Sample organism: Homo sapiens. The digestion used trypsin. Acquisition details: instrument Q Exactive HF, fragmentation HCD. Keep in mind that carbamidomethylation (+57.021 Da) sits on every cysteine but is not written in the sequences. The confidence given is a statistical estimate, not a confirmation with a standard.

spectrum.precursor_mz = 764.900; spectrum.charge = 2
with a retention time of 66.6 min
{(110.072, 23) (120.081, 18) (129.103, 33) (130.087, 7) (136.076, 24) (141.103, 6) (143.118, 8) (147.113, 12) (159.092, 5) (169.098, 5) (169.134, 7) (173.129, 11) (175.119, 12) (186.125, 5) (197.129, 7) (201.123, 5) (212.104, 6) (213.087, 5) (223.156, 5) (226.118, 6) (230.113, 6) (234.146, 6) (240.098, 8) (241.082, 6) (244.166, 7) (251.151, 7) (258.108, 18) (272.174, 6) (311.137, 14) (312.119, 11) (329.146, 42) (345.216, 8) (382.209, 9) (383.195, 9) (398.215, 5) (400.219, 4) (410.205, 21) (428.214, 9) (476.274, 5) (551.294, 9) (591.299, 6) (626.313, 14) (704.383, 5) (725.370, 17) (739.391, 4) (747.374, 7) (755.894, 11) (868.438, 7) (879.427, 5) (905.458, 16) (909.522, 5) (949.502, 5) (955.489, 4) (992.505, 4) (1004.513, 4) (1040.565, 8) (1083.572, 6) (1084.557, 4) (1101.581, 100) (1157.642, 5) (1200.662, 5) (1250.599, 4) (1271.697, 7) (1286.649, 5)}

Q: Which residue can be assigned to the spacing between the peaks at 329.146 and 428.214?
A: Gap 99.068: valine (V), residue mass 99.068.

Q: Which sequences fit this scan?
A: QEAVPVSNLDIESK
Assignment confidence: 99%

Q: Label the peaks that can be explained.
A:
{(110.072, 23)[unknown] (120.081, 18)[unknown] (129.103, 33)[y(1)-H2O] (130.087, 7)[y(1)-NH3] (136.076, 24)[unknown] (141.103, 6)[unknown] (143.118, 8)[unknown] (147.113, 12)[y(1)] (159.092, 5)[unknown] (169.098, 5)[unknown] (169.134, 7)[int(VP-CO)] (173.129, 11)[unknown] (175.119, 12)[unknown] (186.125, 5)[unknown] (197.129, 7)[int(VP)] (201.123, 5)[unknown] (212.104, 6)[unknown] (213.087, 5)[unknown] (223.156, 5)[unknown] (226.118, 6)[unknown] (230.113, 6)[a(2)] (234.146, 6)[y(2)] (240.098, 8)[b(2)-H2O] (241.082, 6)[b(2)-NH3] (244.166, 7)[unknown] (251.151, 7)[unknown] (258.108, 18)[b(2)] (272.174, 6)[unknown] (311.137, 14)[b(3)-H2O] (312.119, 11)[b(3)-NH3] (329.146, 42)[b(3)] (345.216, 8)[unknown] (382.209, 9)[unknown] (383.195, 9)[unknown] (398.215, 5)[unknown] (400.219, 4)[a(4)] (410.205, 21)[b(4)-H2O] (428.214, 9)[b(4)] (476.274, 5)[y(4)] (551.294, 9)[y(10)²⁺] (591.299, 6)[y(5)] (626.313, 14)[int(PVSNLD)] (704.383, 5)[y(6)] (725.370, 17)[unknown] (739.391, 4)[unknown] (747.374, 7)[unknown] (755.894, 11)[parent-H2O²⁺] (868.438, 7)[unknown] (879.427, 5)[unknown] (905.458, 16)[y(8)] (909.522, 5)[unknown] (949.502, 5)[unknown] (955.489, 4)[unknown] (992.505, 4)[unknown] (1004.513, 4)[unknown] (1040.565, 8)[unknown] (1083.572, 6)[y(10)-H2O] (1084.557, 4)[y(10)-NH3] (1101.581, 100)[y(10)] (1157.642, 5)[unknown] (1200.662, 5)[y(11)] (1250.599, 4)[unknown] (1271.697, 7)[y(12)] (1286.649, 5)[unknown]}

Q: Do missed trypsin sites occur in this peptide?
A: Count: 0.

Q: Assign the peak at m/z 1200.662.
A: m/z 1200.662, ion y(11), the last 11 residues (VPVSNLDIESK), charge 1+.

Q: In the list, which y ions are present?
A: y1, y2, y4, y5, y6, y8, y10, y11 and y12.

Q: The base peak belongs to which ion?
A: For m/z 1101.581, the assignment is y(10): the last 10 residues (PVSNLDIESK), charge 1+.